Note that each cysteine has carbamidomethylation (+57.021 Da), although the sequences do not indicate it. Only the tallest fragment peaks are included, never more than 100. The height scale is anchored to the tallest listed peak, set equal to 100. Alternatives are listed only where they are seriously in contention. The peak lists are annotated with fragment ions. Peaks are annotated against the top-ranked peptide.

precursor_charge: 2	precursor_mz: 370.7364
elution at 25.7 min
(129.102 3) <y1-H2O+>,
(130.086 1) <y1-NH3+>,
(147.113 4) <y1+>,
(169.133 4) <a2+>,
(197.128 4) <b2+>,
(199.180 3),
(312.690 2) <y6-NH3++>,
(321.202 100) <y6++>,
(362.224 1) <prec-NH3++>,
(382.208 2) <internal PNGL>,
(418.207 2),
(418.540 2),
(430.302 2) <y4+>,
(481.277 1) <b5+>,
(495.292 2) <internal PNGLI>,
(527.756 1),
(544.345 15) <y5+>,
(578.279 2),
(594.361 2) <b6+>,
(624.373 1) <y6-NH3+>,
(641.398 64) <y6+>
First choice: VPNGLIK (0.99)
Mods: none | Formula: C34H61N9O9 | Precursor error: -1.3 ppm | Bonds covered: 5 of 6 | Neutral mass: 739.458 Da | Residues the ladder does not order: G4-L5

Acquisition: The sample: run type: standard. MS/MS fragmentation: HCD. Source: synthetic peptides.